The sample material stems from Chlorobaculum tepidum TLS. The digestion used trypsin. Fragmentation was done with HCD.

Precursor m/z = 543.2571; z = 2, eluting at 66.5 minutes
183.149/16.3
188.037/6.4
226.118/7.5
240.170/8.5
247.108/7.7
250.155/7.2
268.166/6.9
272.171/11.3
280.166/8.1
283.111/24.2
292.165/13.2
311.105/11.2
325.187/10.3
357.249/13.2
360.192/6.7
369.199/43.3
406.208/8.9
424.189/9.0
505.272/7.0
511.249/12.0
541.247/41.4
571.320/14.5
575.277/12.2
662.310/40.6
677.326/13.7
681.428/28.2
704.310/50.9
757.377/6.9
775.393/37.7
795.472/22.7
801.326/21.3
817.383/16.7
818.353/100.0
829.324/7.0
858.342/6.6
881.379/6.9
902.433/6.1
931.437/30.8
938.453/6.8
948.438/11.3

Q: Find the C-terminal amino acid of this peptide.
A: Arginine, symbol R.

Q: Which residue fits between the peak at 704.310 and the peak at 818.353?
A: Difference 114.043, in line with asparagine (N) (residue mass 114.043).

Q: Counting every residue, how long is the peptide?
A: The peptide is 10 residues long.

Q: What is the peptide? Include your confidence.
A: GPINYGDGHR
Conf.: confident, 99%
Alternatives: none

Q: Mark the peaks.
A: 818.353 is y7 | 704.310 is y6 | 369.199 is y3 | 541.247 is y5 | 931.437 is y8 | 801.326 is y7-NH3 | 325.187 is internal-PIN | 240.170 is a3 | 250.155 is b3-H2O | 268.166 is b3